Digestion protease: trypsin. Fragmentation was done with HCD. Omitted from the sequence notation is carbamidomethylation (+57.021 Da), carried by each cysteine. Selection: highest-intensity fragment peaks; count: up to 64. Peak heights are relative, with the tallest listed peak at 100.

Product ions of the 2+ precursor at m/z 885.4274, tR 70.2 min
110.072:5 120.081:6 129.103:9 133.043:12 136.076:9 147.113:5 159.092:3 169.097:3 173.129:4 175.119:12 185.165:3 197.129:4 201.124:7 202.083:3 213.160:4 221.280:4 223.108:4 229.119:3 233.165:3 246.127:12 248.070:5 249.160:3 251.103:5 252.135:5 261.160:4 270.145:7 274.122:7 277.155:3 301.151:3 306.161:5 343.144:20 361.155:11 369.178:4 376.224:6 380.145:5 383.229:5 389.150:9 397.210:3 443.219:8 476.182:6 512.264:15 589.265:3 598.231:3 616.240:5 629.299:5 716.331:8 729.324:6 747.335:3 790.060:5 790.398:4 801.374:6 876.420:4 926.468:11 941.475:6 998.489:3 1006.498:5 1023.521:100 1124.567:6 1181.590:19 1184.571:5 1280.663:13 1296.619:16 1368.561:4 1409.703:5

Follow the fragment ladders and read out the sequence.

The precursor ion (m/z 885.4274, charge 2+) has a neutral mass of 1768.840 Da.

y series (read from the C-terminus; start 19.018, water plus a proton):
y1 175.119: +156.101 = R
y2 306.161: +131.042 = M
y3 443.219: +137.058 = H
y4 629.299: +186.080 = W
y5 716.331: +87.032 = S
y7 926.468: +210.137 = maybe L/I + P; order not shown
y8 1023.521: +97.053 = P
y9 1124.567: +101.046 = T
y10 1181.590: +57.023 = G
y11 1296.619: +115.029 = D
y12 1409.703: +113.084 = L/I
Subtract the last y ion from the whole peptide (MH+): 360.14 = a stretch that the mass alone does not identify

b series, N-terminal end first, starting from the mass of a proton (1.007):
b2 201.124: +200.117 = maybe L/I + S, or T + V; order not shown
b3 361.155: +160.031 = C(+57.02)
b5 589.265: +228.110 = maybe D + L/I, or E + V, or M + P; order not shown
b7 747.335: +158.070 = maybe A + S, or G + T; order not shown

Reading, N- to C-terminus: {200.117}CLDGTP{210.137}SWHMR (unresolved stretches are given as masses). Any L could be I.

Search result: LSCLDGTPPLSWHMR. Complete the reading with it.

200.117 Da is LS, whose residues add up to 200.116.
210.137 Da is PL, whose residues add up to 210.137.
Total: 1768.839 Da calculated, 1768.840 Da from the precursor.

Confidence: secure
Assignments:
- y1 +R, 175.119
- y2 +M, 306.161
- y3 +H, 443.219
- y4 +W, 629.299
- y5 +S, 716.331
- y7 +PL, 926.468
- y8 +P, 1023.521
- y8 2+, 512.264
- y9 +T, 1124.567
- y10 +G, 1181.590
- y11 +D, 1296.619
- y12 +L, 1409.703
- b2 +LS, 201.124
- b3 +C, 361.155
- b5 +LD, 589.265
- b7 +GT, 747.335
- y8-NH3, 1006.498
- b3-H2O, 343.144
- b7-H2O, 729.324
- a2, 173.129
- parent-H2O 2+, 876.420
- internal LD, 229.119
- internal CL-CO, 246.127
- internal SC, 248.070
- internal CL, 274.122
- internal CLD, 389.150
- internal SCLD, 476.182
- imm(H), 110.072
- imm(C(cam)), 133.043
- imm(W), 159.092